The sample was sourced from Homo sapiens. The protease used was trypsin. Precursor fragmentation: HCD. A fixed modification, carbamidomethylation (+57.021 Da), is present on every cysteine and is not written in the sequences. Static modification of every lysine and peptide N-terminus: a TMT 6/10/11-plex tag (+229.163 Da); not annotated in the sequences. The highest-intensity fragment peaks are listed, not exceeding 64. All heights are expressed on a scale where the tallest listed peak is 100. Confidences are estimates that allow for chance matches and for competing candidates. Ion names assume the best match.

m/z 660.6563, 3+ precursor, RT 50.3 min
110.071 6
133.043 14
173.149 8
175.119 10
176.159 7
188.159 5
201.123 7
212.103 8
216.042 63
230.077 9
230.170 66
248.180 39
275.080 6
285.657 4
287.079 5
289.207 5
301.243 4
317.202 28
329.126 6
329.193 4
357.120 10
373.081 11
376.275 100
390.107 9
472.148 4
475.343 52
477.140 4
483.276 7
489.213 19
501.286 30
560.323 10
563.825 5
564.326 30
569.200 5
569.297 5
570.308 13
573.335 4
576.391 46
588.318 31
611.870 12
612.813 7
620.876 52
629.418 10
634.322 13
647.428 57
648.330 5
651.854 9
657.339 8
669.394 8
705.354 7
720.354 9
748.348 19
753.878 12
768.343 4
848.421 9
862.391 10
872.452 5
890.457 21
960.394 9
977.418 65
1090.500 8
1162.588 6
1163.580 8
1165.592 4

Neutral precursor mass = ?
With 1.00728 as the proton mass, (m/z − 1.00728) × 3 = 1978.947 Da.

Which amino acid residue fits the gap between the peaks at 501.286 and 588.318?
A gap of 87.032 fits serine (S), residue mass 87.032.

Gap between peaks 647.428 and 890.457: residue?
The gap amounts to 243.029; the matching residue is tyrosine (Y) with phosphorylation at residue mass 243.030.

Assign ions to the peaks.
[(376.275, "y1+ +K"), (475.343, "y2+ +V"), (576.391, "y3+ +T"), (647.428, "y4+ +A"), (890.457, "y5+ +Y[+79.9663]"), (317.202, "b1+ +S"), (501.286, "b3+ +PS"), (588.318, "b4+ +S"), (748.348, "b5+ +C"), (862.391, "b6+ +N"), (977.418, "b7+ +D"), (1090.500, "b8+ +L"), (629.418, "y4-H2O+"), (872.452, "y5-H2O+"), (483.276, "b3-H2O+"), (570.308, "b4-H2O+"), (960.394, "b7-NH3+"), (289.207, "a1+"), (560.323, "a4+"), (720.354, "a5+"), (201.123, "int TV"), (230.077, "int ND"), (275.080, "int CN"), (329.126, "int LY[+79.9663]-CO"), (357.120, "int LY[+79.9663]"), (390.107, "int CND"), (472.148, "int DLY[+79.9663]"), (477.140, "int SCND"), (133.043, "immonium C(cam)"), (216.042, "immonium Y(ph)"), (230.170, "cleaved tag")]

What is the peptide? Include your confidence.
SPSSCNDLY[+79.9663]ATVK
Certainty: 0.99

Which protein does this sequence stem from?
Phosphoprotein associated with glycosphingolipid-enriched microdomains 1 (PAG1, Q9NWQ8), residues 351 to 363.